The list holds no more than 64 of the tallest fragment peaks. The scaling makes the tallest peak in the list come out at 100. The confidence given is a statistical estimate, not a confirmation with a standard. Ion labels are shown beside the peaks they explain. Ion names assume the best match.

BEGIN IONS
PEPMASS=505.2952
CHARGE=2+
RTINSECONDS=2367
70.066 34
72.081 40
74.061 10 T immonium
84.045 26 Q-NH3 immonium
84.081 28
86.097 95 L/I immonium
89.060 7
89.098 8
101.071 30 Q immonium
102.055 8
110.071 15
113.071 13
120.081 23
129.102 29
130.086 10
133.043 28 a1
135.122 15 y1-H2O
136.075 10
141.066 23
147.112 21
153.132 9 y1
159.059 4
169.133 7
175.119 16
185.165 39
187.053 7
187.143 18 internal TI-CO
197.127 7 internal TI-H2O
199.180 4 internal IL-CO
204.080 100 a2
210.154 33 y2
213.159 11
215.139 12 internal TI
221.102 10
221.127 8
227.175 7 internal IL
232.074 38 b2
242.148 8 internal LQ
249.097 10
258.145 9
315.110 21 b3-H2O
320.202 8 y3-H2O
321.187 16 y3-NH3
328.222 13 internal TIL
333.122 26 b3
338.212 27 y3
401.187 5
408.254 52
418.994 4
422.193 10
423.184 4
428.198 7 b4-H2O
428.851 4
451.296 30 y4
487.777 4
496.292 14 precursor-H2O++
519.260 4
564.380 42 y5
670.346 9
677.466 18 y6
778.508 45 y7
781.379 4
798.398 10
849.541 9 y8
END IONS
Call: C(cam)ATILLQGK(+6) (0.99)
Mods: carbamidomethylation on C1 and a heavy SILAC label on K9 | Monoisotopic mass: 1008.5733 Da | Mass error: +2.5 ppm | Share of listed intensity explained: 59% | Backbone bonds with an ion: 8 of 8 | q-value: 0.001 | Organism: Mus musculus | Observed mass: 1008.576 Da

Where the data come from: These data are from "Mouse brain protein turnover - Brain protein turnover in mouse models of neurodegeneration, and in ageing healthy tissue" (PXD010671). Species: Mus musculus. Sample details: medium: heavy lysine (13C6-lysine) diet. The digesting enzyme was trypsin. Instrument used: Q Exactive. Fragmentation used: HCD.